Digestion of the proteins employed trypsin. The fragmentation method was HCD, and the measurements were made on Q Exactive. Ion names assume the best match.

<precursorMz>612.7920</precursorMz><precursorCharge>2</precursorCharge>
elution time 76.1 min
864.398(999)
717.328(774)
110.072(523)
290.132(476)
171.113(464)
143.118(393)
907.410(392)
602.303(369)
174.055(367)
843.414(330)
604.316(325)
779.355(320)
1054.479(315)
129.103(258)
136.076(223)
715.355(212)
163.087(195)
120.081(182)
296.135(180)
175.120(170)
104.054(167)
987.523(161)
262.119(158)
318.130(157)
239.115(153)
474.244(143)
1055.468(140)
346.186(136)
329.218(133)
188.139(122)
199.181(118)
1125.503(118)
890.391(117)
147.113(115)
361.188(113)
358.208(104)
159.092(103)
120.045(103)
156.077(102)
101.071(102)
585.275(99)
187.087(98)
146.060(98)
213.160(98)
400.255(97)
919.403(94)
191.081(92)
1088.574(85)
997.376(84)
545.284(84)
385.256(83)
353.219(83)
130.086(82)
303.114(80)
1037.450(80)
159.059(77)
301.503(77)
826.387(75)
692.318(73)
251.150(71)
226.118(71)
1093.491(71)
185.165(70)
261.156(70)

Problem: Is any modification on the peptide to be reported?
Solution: Yes. To be listed: oxidation to kynurenine on W3.

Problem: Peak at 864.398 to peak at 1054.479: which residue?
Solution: The two peaks differ by 190.081; this matches tryptophan (W) with oxidation to kynurenine, residue mass 190.074.

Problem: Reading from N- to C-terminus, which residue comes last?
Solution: Arginine, symbol R.

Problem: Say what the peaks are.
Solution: {"175.120": "y1", "346.186": "y3", "474.244": "y4", "602.303": "y5", "717.328": "y6", "864.398": "y7", "1054.479": "y8", "1125.503": "y9", "171.113": "b2", "361.188": "b3", "585.275": "y5-NH3", "1037.450": "y8-NH3", "143.118": "a2", "101.071": "immonium Q", "120.081": "immonium F", "159.092": "immonium W"}

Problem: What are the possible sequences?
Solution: VAW[Trp->Kynurenin]FDQQNGR (prob. 90%)

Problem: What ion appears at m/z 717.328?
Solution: Assignment for m/z 717.328: y6, i.e. the last 6 residues (DQQNGR), charge 1+.